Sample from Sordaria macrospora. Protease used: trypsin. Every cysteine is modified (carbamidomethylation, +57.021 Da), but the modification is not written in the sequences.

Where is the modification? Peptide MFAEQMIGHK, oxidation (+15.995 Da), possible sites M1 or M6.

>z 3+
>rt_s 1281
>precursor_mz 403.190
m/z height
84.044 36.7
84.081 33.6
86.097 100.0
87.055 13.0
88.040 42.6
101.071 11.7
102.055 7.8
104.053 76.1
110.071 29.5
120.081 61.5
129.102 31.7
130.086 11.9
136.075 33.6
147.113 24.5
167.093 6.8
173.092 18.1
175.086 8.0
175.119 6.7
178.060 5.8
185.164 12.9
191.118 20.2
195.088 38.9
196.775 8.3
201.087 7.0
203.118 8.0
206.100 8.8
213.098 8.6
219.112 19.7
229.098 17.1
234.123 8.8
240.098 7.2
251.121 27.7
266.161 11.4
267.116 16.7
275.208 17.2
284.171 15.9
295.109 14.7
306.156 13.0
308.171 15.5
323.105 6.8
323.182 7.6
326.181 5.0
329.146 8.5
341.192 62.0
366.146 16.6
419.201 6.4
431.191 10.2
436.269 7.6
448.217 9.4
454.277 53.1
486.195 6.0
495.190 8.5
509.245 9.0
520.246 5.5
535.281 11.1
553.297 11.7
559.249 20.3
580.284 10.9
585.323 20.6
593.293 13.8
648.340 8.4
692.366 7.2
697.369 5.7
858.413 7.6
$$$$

The site turns out to be M1: M[Oxidation]FAEQMIGHK. b2 at 295.109, b3 at 366.146 and b4 at 495.190 can be explained by M1 but not by M6.

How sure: probable, 90%
Interpreted peaks: 84.044: imm. E-H2O | 84.081: imm. K-NH3 | 86.097: imm. L/I | 101.071: imm. Q | 102.055: imm. E | 104.053: imm. M | 110.071: imm. H | 120.081: imm. F | 129.102: y1-H2O | 130.086: y1-NH3 | 147.113: y1 | 167.093: internal GH-CO | 173.092: internal AE-CO | 191.118: internal FA-CO | 195.088: internal GH | 201.087: internal AE | 219.112: internal FA | 266.161: y2-H2O | 267.116: a2 | 284.171: y2 | 295.109: b2 | 308.171: internal IGH | 323.182: y3-H2O | 329.146: internal AEQ | 341.192: y3 | 366.146: b3 | 431.191: b4-CH4SO | 436.269: y4-H2O | 454.277: y4 | 495.190: b4 | 559.249: b5-CH4SO